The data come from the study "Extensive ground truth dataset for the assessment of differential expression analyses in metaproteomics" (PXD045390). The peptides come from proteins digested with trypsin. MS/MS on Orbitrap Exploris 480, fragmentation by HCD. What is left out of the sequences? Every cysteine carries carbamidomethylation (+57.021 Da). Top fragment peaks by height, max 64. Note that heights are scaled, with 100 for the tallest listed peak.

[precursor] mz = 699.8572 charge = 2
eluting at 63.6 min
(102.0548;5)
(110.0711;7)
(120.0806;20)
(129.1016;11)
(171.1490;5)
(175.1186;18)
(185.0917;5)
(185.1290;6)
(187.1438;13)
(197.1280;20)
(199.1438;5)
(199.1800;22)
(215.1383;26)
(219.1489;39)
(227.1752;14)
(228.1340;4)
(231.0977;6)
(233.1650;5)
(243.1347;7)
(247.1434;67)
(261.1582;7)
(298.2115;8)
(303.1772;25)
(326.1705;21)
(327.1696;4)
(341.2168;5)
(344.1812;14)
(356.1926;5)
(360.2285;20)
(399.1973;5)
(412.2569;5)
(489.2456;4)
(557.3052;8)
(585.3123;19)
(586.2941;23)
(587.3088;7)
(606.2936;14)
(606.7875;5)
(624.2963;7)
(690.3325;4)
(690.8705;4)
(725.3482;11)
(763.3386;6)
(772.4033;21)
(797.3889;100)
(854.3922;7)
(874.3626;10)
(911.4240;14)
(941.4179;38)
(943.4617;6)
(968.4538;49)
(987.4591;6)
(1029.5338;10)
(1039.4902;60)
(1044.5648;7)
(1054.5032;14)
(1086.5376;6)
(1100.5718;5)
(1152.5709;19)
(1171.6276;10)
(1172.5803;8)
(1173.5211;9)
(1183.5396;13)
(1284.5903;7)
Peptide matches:
* VFIAGNPNPADQR, 0.99
Modified residues: none
Mass error: -3.8 ppm
Explained intensity: 51%
Backbone bonds with an ion: 9 of 12
What each peak is:
- y1, 175.12
- y2, 303.18
- y4, 489.25
- y5, 586.29
- y7, 797.39
- y7++, 399.20
- y8, 911.42
- y9, 968.45
- y10, 1039.49
- y11, 1152.57
- b2, 247.14
- b3, 360.23
- a2, 219.15
- IA internal, 185.13
- FI-CO internal, 233.17
- FI internal, 261.16
- IAGN internal, 356.19
- immonium F, 120.08
Probably co-isolated: ITEISETGGTFDK (2+, m/z 699.35): b2 215.14, b3 344.18, y6 624.30, y7 725.35, y8 854.39, y9 941.42, y10 1054.50, y11 1183.54, y12 1284.59